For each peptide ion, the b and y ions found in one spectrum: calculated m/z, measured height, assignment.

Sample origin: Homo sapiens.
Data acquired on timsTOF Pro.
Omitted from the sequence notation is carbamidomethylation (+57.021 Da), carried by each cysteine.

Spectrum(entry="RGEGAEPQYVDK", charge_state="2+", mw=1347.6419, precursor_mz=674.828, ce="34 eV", mz_values=[600.274,825.385,361.208,988.448,214.130,262.140,749.383,1202.544,343.172,524.271,471.231,1087.517,400.194,1006.484,697.326], intensity_values=[100,54,42,41,40,39,37,31,30,30,29,23,21,17,15], ion=["b6","b8","y3","b9","b2","y2","y6","b11","b3","y4","b5","b10","b4","y9","b7"])

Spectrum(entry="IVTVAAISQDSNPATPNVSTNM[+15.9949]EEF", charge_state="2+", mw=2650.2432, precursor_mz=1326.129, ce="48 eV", mz_values=[1085.584,571.207,1199.627,1183.494,555.350,668.434,972.398,1284.541,685.250,873.329], intensity_values=[100,84,83,70,69,52,47,30,27,13], ion=["b11","y4","b12","y10","b6","b7","y8","y11","y5","y7"])

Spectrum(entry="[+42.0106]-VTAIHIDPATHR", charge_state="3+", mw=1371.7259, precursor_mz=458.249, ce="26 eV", mz_values=[581.315,473.746,396.716,413.226,282.661,809.426,530.288,564.314,312.178,484.263,792.425,427.255,243.134,696.342,946.485,314.171,616.331,565.807,1059.569,445.243], intensity_values=[100,42,32,28,27,25,25,25,21,21,18,16,16,16,16,15,15,13,13,3], ion=["y5","y8^2","b7^2","y3","b5^2","y7","y9^2","b5","y2","y4","b7","b4","b2","y6","y8","b3","y11^2","y10^2","y9","b8^2"])

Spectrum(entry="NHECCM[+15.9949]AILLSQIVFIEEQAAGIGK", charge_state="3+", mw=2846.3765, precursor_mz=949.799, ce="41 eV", mz_values=[516.688,573.230,673.289,902.458,1015.542,1237.579,1162.610,1145.454,1032.370,793.860,773.415], intensity_values=[100,96,80,59,46,46,38,37,36,31,30], ion=["b8^2","b9^2","b11^2","y9","y10","b21^2","y11","b9","b8","b13^2","y8"])

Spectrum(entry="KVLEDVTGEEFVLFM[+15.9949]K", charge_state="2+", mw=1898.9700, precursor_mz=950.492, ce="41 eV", mz_values=[341.255,971.504,585.324,294.148,785.440,800.438,1115.544,554.301,1346.684,653.369,441.217,470.297,684.393,1216.592], intensity_values=[100,85,81,72,72,62,62,58,55,34,16,15,15,15], ion=["b3","b9","b5","y2","b7","y6","y9","y4","b12","y5","y3","b4","b6","y10"])

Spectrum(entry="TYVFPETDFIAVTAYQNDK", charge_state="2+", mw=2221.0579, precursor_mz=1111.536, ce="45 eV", mz_values=[364.187,737.350,839.389,265.118,667.305,608.308,504.241,1009.495,738.342,376.183,953.425,1284.615,838.398,938.458,1122.579,1100.494,511.255,1213.578,1555.768,1269.647,1383.683], intensity_values=[100,64,58,55,52,51,50,49,35,32,29,28,27,27,25,23,16,15,14,8,7], ion=["b3","b6","y7","b2","y5","b5","y4","y9","y6","y3","b8","b11","b7","y8","y10","b9","b4","b10","b14","y11","b12"])

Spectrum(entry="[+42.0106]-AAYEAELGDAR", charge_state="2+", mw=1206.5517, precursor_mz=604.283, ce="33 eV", mz_values=[731.368,246.156,418.204,348.155,860.411,660.331,1094.511,1023.474,531.289,548.235,361.183,677.278,477.198], intensity_values=[100,97,44,44,40,38,34,26,22,21,17,15,11], ion=["y7","y2","y4","b3","y8","y6","y10","y9","y5","b5","y3","b6","b4"])